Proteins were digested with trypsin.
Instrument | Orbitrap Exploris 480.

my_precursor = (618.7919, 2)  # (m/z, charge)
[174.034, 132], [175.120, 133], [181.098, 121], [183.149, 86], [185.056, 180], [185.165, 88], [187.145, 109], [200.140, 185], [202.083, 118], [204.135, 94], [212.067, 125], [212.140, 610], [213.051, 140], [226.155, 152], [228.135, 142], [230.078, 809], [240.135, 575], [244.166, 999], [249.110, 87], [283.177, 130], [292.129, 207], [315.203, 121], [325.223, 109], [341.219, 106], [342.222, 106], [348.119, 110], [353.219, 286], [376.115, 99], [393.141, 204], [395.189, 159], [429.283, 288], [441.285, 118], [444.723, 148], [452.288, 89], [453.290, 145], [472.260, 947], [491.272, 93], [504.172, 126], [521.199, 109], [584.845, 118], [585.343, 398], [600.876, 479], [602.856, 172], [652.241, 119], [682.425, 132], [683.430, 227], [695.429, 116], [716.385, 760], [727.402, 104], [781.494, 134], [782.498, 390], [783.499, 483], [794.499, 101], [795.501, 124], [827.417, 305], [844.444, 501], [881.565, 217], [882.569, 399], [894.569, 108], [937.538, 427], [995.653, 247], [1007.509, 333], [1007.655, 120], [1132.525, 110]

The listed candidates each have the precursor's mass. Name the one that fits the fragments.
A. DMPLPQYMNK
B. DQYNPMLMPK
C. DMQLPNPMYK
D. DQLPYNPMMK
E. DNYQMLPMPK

The peptide is DNYQMLPMPK (E).

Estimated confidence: secure, 99%
Annotation:
* 202.083 = a2
* 212.067 = b2-H2O
* 213.051 = b2-NH3
* 226.155 = y2-H2O
* 230.078 = b2
* 244.166 = y2
* 292.129 = internal YQ
* 376.115 = b3-NH3
* 393.141 = b3
* 472.260 = y4
* 504.172 = b4-NH3
* 521.199 = b4
* 585.343 = y5
* 652.241 = b5
* 716.385 = y6
* 827.417 = y7-NH3
* 844.444 = y7
* 1007.509 = y8